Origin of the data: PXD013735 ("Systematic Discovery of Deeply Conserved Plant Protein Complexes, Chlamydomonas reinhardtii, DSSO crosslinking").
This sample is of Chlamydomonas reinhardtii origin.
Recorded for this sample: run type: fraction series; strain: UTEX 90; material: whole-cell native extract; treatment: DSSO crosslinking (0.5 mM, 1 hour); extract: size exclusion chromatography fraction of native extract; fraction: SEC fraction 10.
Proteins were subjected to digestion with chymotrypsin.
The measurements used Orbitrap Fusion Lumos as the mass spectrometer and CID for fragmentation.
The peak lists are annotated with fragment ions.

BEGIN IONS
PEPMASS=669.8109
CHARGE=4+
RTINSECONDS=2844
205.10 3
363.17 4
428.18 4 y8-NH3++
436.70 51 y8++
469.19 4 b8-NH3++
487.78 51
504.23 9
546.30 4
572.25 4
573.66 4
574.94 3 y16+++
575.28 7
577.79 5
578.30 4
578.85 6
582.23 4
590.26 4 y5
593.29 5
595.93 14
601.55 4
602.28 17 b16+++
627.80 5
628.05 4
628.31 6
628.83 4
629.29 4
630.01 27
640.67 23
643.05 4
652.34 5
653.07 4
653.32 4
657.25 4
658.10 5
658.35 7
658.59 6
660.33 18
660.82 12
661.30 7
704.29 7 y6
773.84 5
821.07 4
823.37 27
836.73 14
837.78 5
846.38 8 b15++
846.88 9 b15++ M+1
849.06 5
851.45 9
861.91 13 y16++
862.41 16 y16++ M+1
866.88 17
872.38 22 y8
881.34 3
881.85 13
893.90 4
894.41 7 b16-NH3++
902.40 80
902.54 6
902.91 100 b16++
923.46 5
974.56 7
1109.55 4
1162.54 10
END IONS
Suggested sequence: HIVDTNC[+57.0215]NPGLADHFIPANDDARN 0.60; or another sequence or form 0.40
Precursor neutral mass: 2675.214 Da